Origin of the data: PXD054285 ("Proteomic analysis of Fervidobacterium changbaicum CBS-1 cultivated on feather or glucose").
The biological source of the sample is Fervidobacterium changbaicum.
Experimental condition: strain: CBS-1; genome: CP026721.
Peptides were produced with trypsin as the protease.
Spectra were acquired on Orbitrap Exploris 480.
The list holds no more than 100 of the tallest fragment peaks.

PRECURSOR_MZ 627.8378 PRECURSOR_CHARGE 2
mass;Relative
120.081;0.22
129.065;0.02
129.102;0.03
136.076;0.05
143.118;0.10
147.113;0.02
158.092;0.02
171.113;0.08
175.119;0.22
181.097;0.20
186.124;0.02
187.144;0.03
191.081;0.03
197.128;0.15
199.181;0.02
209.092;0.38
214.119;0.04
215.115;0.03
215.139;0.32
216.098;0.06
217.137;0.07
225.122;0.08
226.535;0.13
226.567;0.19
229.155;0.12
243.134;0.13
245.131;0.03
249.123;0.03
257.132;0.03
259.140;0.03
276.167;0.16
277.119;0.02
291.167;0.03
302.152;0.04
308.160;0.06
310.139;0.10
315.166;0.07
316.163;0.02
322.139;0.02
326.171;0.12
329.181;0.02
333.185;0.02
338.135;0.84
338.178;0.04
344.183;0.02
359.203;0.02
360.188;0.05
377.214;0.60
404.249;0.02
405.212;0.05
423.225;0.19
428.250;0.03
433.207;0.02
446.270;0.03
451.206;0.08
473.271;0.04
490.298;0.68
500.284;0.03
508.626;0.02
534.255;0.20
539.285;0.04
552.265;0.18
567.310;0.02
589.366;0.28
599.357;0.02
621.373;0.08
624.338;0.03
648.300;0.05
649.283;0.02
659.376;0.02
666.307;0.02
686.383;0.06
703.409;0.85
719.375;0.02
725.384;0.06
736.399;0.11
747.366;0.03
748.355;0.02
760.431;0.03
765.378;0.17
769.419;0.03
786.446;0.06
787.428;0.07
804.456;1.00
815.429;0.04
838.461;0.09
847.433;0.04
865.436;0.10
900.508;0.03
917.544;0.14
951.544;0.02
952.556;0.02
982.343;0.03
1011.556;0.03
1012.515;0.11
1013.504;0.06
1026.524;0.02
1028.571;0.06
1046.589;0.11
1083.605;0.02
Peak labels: {"y1 +R": 175.119, "y2 +T": 276.167, "y3 +T": 377.214, "y4 +I": 490.298, "y5 +V": 589.366, "y6 +N": 703.409, "y7 +T": 804.456, "y8 +L": 917.544, "y9 +E": 1046.589, "b2 +(-17.03)-QP": 209.092, "b3 +E": 338.135, "b5 +LT": 552.265, "b6 +N": 666.307, "b7 +V": 765.378, "y1-NH3": 158.092, "y2-NH3": 259.140, "y3-H2O": 359.203, "y3-NH3": 360.188, "y4-NH3": 473.271, "y6-NH3": 686.383, "y7-H2O": 786.446, "y7-NH3": 787.428, "y8-NH3": 900.508, "y9-H2O": 1028.571, "b2-H2O": 191.081, "b4-H2O": 433.207, "b5-H2O": 534.255, "b6-H2O": 648.300, "b6-NH3": 649.283, "b7-H2O": 747.366, "b7-NH3": 748.355, "a2": 181.097, "a3": 310.139, "NV-CO internal": 186.124, "LT-CO internal": 187.144, "LT-H2O internal": 197.128, "NV internal": 214.119, "LT internal": 215.139, "TN internal": 216.098, "EL-H2O internal": 225.122, "EL internal": 243.134, "TNV internal": 315.166, "ELT-H2O internal": 326.171, "LTN internal": 329.181, "ELT internal": 344.183, "LTNV internal": 428.250}
Sequence: (-17.03)-QPELTNVITTR (prob. 0.99)
PTMs: cyclisation to pyroglutamate on the N-terminus
Mass error: -0.4 ppm
Backbone bonds with an ion: 9 of 10
Source protein: ATP synthase subunit c (atpE, A0ABX5QTZ1)
Observed mass: 1253.661 Da
Likely interfering peptide: AVMILTGYLGSK, 2+, precursor 626.85. Ions: y1 147.113, b2 171.113, y3 291.167, b3 302.152, y4 404.249, y5 567.310, y6 624.338, y7 725.384, y8 838.461, y9 951.544